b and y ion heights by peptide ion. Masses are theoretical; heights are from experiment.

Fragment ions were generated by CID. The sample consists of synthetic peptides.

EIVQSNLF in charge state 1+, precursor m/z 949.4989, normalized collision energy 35
470.261[60] "b4"
480.245[30] "y4"
557.293[100] "b5"
608.304[190] "y5"
671.336[120] "b6"
707.372[150] "y6"
784.420[999] "b7"

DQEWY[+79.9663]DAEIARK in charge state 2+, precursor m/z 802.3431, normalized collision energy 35
244.093[100] "b2"
303.214[70] "y2"
373.135[330] "b3"
374.251[390] "y3"
487.335[529] "y4"
523.239[40] "y8^2"
559.215[280] "b4"
616.378[869] "y5"
680.800[140] "y10^2"
687.415[999] "y6"
729.290[80] "b11^2"
744.830[659] "y11^2"
917.271[260] "b6"
988.308[130] "b7"
1045.471[729] "y8"
1117.351[250] "b8"
1230.435[140] "b9"
1231.551[549] "y9"
1301.472[50] "b10"
1360.593[100] "y10"
1457.573[160] "b11"

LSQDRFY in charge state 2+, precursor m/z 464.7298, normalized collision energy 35
182.081[390] "y1"
201.123[300] "b2"
300.642[60] "y4^2"
329.150[120] "y2"
364.672[649] "y5^2"
374.193[180] "b6^2"
408.188[100] "y6^2"
444.209[70] "b4"
485.251[120] "y3"
600.310[609] "b5"
728.336[999] "y5"
747.378[539] "b6"
815.368[400] "y6"

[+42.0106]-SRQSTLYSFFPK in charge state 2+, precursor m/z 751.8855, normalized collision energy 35
244.166[220] "y2"
286.151[20] "b2"
391.234[100] "y3"
414.210[10] "b3"
439.722[10] "b7^2"
483.238[30] "b8^2"
501.242[10] "b4"
538.302[40] "y4"
602.289[40] "b5"
625.334[110] "y5"
678.833[30] "b11^2"
687.364[30] "y11^2"
715.373[160] "b6"
788.398[70] "y6"
878.437[160] "b7"
901.482[30] "y7"
965.469[110] "b8"
1002.529[20] "y8"
1089.562[30] "y9"
1112.537[370] "b9"
1217.620[40] "y10"
1259.605[999] "b10"

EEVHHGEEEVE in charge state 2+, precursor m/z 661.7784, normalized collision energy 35
247.129[50] "y2"
358.161[20] "b3"
474.196[20] "b8^2"
495.220[20] "b4"
532.736[40] "y9^2"
538.718[579] "b9^2"
588.252[999] "b10^2"
597.257[30] "y10^2"
632.279[30] "b5"
634.257[20] "y5"
818.343[50] "b7"
828.337[30] "y7"
947.385[50] "b8"
965.396[40] "y8"
1064.464[20] "y9"
1076.428[140] "b9"
1175.496[40] "b10"

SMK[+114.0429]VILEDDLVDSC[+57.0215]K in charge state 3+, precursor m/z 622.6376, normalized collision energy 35
219.080[30] "b2"
304.639[50] "y5^2"
307.143[30] "y2"
361.181[50] "y6^2"
394.175[230] "y3"
418.695[20] "y7^2"
458.252[90] "b7^2"
461.218[90] "b3"
476.208[50] "y8^2"
509.202[999] "y4"
515.766[50] "b8^2"
540.729[190] "y9^2"
560.286[170] "b4"
573.279[240] "b9^2"
597.271[240] "y10^2"
608.271[889] "y5"
629.821[110] "b10^2"
653.813[80] "y11^2"
673.370[350] "b5"
679.355[450] "b11^2"
703.348[90] "y12^2"
721.355[130] "y6"
736.869[130] "b12^2"
780.385[50] "b13^2"
786.454[230] "b6"
824.417[270] "y13^2"
836.382[90] "y7"
860.400[70] "b14^2"
889.937[10] "y14^2"
915.497[70] "b7"
951.409[120] "y8"
1030.524[20] "b8"
1080.451[60] "y9"
1145.551[110] "b9"
1193.535[20] "y10"
1258.635[60] "b10"

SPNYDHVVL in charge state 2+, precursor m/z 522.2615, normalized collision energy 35
185.092[20] "b2"
231.170[100] "y2"
357.646[40] "b6^2"
407.180[460] "b7^2"
430.219[50] "y7^2"
456.714[999] "b8^2"
462.198[30] "b4"
467.298[20] "y4"
478.745[120] "y8^2"
577.225[20] "b5"
582.325[50] "y5"
714.284[100] "b6"
745.388[40] "y6"
813.353[290] "b7"
859.431[70] "y7"
912.421[180] "b8"

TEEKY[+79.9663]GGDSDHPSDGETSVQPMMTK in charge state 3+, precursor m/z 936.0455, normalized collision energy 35
304.151[381] "y5^2"
360.140[63] "b3"
379.201[95] "y3"
423.157[95] "b7^2"
461.230[143] "y8^2"
480.671[63] "b8^2"
488.235[16] "b4"
510.241[79] "y4"
511.754[63] "y9^2"
524.187[48] "b9^2"
576.275[32] "y10^2"
581.700[16] "b10^2"
604.786[48] "y11^2"
607.294[984] "y5"
650.230[301] "b11^2"
698.756[63] "b12^2"
705.816[48] "y13^2"
731.265[571] "b5"
735.353[238] "y6"
742.272[79] "b13^2"
754.342[952] "y14^2"
788.286[143] "b6"
799.786[999] "b14^2"
822.871[333] "y15^2"
828.297[222] "b15^2"
834.421[159] "y7"
845.308[349] "b7"
880.385[174] "y16^2"
892.818[222] "b16^2"
921.453[476] "y8"
923.901[571] "y17^2"
943.342[32] "b17^2"
960.335[460] "b8"
981.414[48] "y18^2"
986.858[48] "b18^2"
1009.925[79] "y19^2"
1022.501[777] "y9"
1036.392[127] "b19^2"
1038.436[412] "y20^2"
1047.367[476] "b9"
1100.421[381] "b20^2"
1151.543[190] "y10"
1159.951[317] "y21^2"
1162.394[571] "b10"
1208.565[618] "y11"
1214.468[190] "b22^2"
1223.998[159] "y22^2"
1279.988[174] "b23^2"
1288.520[32] "y23^2"
1299.453[650] "b11"
1323.592[444] "y12"
1330.512[79] "b24^2"
1410.624[127] "y13"
1507.677[428] "y14"